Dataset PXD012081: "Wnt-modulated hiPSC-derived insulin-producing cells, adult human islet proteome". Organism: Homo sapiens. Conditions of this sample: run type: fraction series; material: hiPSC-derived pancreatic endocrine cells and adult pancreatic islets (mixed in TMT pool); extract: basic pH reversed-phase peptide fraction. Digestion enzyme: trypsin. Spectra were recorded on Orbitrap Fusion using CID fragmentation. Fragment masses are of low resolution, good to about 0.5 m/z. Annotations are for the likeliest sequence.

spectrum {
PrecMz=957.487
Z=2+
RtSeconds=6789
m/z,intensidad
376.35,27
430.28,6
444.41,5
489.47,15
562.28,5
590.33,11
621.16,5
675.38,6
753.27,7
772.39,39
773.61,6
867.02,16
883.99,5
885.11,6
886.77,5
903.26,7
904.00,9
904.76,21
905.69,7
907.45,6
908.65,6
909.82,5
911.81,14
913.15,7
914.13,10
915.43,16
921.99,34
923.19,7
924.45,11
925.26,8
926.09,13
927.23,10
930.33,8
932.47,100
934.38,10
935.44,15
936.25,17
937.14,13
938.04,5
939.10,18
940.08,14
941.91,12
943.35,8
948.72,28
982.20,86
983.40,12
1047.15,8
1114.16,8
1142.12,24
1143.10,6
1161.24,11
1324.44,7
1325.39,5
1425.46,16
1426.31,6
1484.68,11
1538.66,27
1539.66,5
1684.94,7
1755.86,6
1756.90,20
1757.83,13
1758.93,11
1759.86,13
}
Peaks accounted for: y1 376.35 | b2 430.28 | y2 489.47 | a3 562.28 | b3 590.33 | y3 675.38 | b4 753.27 | y4 772.39 | y5-NH3 915.43 | y5 932.47 | precursor-H2O^2 948.72 | b6 982.20 | b6 M+1 983.40 | y8 1324.44 | y8 M+1 1325.39 | b9 1425.46 | b9 M+1 1426.31 | y9 1484.68 | b10 1538.66 | b10 M+1 1539.66
Best hit: [+229.1629]-SLC[+57.0215]YNDC[+57.0215]PWIK[+229.1629] (confidence 99%)
Mods: a TMT 6/10/11-plex tag on the N-terminus, carbamidomethylation on C3, carbamidomethylation on C7 and a TMT 6/10/11-plex tag on K11; Chemical formula: C80[13C]8H134N18[15N]2O23S2; Calculated mass: 1912.9581 Da; Cleavages seen: 8 of 10; Protein's organism: Homo sapiens